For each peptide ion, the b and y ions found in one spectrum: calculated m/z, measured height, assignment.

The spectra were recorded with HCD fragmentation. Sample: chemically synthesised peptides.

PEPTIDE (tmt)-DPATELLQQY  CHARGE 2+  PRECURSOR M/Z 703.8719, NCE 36
182.081[10] [y1]
310.140[4] [y2]
345.197[19] [b1]
442.250[1] [b2]
513.287[10] [b3]
614.335[11] [b4]
743.377[100] [b5]
856.461[77] [b6]
969.545[27] [b7]
1097.604[5] [b8]

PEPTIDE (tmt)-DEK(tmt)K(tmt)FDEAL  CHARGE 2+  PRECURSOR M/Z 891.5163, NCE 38
345.197[14] [b1]
474.240[8] [b2]
594.881[10] [b4²⁺]
654.900[14] [y7²⁺]
668.416[9] [b5²⁺]
719.421[16] [y8²⁺]
725.929[100] [b6²⁺]
790.450[27] [b7²⁺]
825.969[13] [b8²⁺]
831.498[7] [b3]
951.535[6] [y6]
1437.835[3] [y8]

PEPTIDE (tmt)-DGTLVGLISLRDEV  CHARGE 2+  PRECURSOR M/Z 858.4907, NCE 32
345.197[60] [b1]
402.219[13] [b2]
503.266[42] [b3]
518.257[12] [y4]
616.350[64] [b4]
631.341[7] [y5]
715.419[100] [b5]
718.373[25] [y6]
735.430[11] [b12²⁺]
772.440[33] [b6]
799.951[8] [b13²⁺]
831.457[31] [y7]
885.524[54] [b7]
944.541[10] [y8]
998.608[33] [b8]
1001.563[71] [y9]
1085.640[11] [b9]
1100.631[24] [y10]
1198.724[6] [b10]
1213.715[18] [y11]
1314.763[15] [y12]
1371.784[31] [y13]

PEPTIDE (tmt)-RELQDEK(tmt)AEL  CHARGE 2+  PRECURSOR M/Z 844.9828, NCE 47
386.271[65] [b1]
515.314[18] [b2]
628.398[25] [b3]
689.440[19] [y4]
756.457[19] [b4]
818.482[21] [y5]
871.484[100] [b5]
1000.526[29] [b6]
1174.652[12] [y8]

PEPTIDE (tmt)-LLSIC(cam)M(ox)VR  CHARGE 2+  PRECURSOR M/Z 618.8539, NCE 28
175.119[69] [y1]
274.187[11] [y2]
343.254[100] [b1]
456.338[59] [b2]
543.370[21] [b3]
581.253[14] [y4]
656.454[42] [b4]
694.337[11] [y5]
781.370[37] [y6]
816.485[23] [b5]
894.454[54] [y7]
963.521[23] [b6]
1062.589[15] [b7]

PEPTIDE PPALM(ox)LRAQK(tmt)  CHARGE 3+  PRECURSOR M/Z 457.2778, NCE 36
195.113[8] [b2]
266.150[4] [b3]
366.240[8] [y4²⁺]
376.276[20] [y1]
379.234[4] [b4]
422.782[20] [y5²⁺]
496.300[16] [y6²⁺]
504.334[12] [y2]
552.842[44] [y7²⁺]
575.371[28] [y3]
588.360[100] [y8²⁺]
636.887[92] [y9²⁺]

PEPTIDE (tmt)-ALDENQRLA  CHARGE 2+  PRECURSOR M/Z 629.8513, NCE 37
203.139[11] [y2]
301.207[46] [b1]
359.240[6] [y3]
414.291[31] [b2]
487.299[8] [y4]
528.785[66] [b7²⁺]
529.318[100] [b3]
585.327[10] [b8²⁺]
601.342[28] [y5]
658.361[46] [b4]
730.384[67] [y6]
772.404[26] [b5]
845.411[12] [y7]
900.462[14] [b6]
958.495[18] [y8]

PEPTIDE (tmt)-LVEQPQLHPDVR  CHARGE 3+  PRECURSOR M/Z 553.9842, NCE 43
175.119[19] [y1]
274.187[100] [y2]
343.254[29] [b1]
389.214[3] [y3]
442.323[32] [b2]
486.267[18] [y4]
545.294[1] [y9²⁺]
571.365[37] [b3]
623.326[8] [y5]
699.424[30] [b4]
736.410[6] [y6]
796.477[1] [b5]
864.469[2] [y7]
924.535[5] [b6]
961.521[3] [y8]

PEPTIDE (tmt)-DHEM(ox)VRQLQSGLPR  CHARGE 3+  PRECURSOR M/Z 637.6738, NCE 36
175.119[89] [y1]
241.632[3] [b2²⁺]
272.172[43] [y2]
306.153[22] [b3²⁺]
345.197[100] [b1]
379.671[24] [b4²⁺]
385.256[5] [y3]
429.205[5] [b5²⁺]
442.277[22] [y4]
482.256[38] [b2]
507.255[16] [b6²⁺]
527.809[11] [y9²⁺]
529.309[49] [y5]
577.344[32] [y10²⁺]
611.299[46] [b3]
627.827[5] [b8²⁺]
650.861[14] [y11²⁺]
657.368[59] [y6]
715.383[14] [y12²⁺]
763.883[49] [b11²⁺]
770.452[43] [y7]
783.912[38] [y13²⁺]
820.425[41] [b12²⁺]
868.951[11] [b13²⁺]
898.510[62] [y8]

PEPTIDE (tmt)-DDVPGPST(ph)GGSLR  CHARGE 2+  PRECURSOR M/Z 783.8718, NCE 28
175.119[17] [y1]
288.203[3] [y2]
345.197[16] [b1]
375.235[4] [y3]
432.257[3] [y4]
460.224[100] [b2]
489.278[44] [y5]
559.292[73] [b3]
656.345[3] [b4]
713.367[25] [b5]
897.452[3] [b7]
1008.451[20] [y10]
1222.546[2] [y12]